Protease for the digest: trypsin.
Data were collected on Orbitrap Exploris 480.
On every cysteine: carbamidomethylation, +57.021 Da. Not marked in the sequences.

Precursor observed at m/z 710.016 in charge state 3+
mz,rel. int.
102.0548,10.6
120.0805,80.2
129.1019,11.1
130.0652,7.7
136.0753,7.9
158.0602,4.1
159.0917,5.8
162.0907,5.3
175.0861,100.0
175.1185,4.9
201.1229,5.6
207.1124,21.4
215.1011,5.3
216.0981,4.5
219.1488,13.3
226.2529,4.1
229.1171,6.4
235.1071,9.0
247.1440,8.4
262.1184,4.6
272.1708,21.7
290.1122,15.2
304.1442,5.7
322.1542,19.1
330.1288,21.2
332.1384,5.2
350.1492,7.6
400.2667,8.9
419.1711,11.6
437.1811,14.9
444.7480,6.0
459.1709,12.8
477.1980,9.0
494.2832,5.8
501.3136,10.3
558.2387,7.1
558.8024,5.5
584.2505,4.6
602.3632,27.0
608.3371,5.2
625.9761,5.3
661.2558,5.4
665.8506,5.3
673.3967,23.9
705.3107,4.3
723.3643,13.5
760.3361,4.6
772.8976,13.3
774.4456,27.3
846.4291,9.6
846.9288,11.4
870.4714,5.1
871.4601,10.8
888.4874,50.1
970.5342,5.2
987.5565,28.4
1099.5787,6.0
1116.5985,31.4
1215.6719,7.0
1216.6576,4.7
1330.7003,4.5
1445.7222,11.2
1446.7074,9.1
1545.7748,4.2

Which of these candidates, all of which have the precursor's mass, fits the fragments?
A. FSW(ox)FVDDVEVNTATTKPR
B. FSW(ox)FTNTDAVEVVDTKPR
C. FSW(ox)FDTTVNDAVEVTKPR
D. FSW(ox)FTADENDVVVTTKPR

Answer: A
In terms of matched b and y ions, the counts are 24 for A, 9 for B, 9 for C and 10 for D.

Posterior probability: 90%
Ions assigned: 102.0548 -> immonium E, 120.0805 -> immonium F, 159.0917 -> immonium W, 175.1185 -> y1, 201.1229 -> internal-VE-CO, 207.1124 -> a2, 215.1011 -> internal-VD, 216.0981 -> internal-NT, 219.1488 -> internal-FV-CO, 229.1171 -> internal-VE, 235.1071 -> b2, 247.1440 -> internal-FV, 262.1184 -> internal-SW(ox)-CO, 272.1708 -> y2, 290.1122 -> internal-SW(ox), 322.1542 -> internal-W(ox)F-CO, 330.1288 -> internal-VDD, 350.1492 -> internal-W(ox)F, 400.2667 -> y3, 419.1711 -> b3-H2O, 437.1811 -> b3, 444.7480 -> y8^2+, 459.1709 -> internal-DDVE, 477.1980 -> internal-FVDD, 494.2832 -> y9^2+, 501.3136 -> y4, 558.8024 -> y10^2+, 584.2505 -> b4, 602.3632 -> y5, 608.3371 -> y11^2+, 665.8506 -> y12^2+, 673.3967 -> y6, 723.3643 -> y13^2+, 772.8976 -> y14^2+, 774.4456 -> y7, 846.4291 -> y15^2+, 846.9288 -> y15^2+ isotope, 870.4714 -> y8-H2O, 871.4601 -> y8-NH3, 888.4874 -> y8, 970.5342 -> y9-NH3, 987.5565 -> y9, 1099.5787 -> y10-NH3, 1116.5985 -> y10, 1215.6719 -> y11, 1330.7003 -> y12, 1445.7222 -> y13